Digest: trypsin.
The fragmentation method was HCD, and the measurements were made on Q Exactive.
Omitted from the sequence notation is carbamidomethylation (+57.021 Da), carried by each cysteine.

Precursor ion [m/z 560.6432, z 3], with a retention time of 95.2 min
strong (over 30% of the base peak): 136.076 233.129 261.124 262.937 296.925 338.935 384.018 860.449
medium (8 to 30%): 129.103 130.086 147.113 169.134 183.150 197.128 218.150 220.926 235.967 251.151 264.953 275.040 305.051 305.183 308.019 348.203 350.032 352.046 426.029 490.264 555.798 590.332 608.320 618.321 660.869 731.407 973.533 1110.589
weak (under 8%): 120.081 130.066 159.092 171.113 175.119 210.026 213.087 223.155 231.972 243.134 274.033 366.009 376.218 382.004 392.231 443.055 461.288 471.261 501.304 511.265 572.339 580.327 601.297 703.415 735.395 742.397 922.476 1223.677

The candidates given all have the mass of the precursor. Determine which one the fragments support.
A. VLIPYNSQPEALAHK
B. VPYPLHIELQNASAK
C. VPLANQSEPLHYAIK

Final answer: B, VPYPLHIELQNASAK. b and y ions that find a matching peak: 1 for A, 15 for B and 3 for C.

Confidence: very high
Labelled peaks:
y1-18	129.103
y1-17	130.086
Y immonium	136.076
y1	147.113
a2	169.134
b2	197.128
y2	218.150
y3	305.183
internal-PLH	348.203
y4	376.218
internal-PLHI	461.288
internal-PYPL	471.261
y5	490.264
internal-YPLH	511.265
y10^2	555.798
internal-PLHIE	590.332
y6-17	601.297
internal-PYPLH	608.320
y6	618.321
y12^2	660.869
internal-PLHIEL	703.415
y7	731.407
y13^2	742.397
y8	860.449
y9	973.533
y10	1110.589
y11	1223.677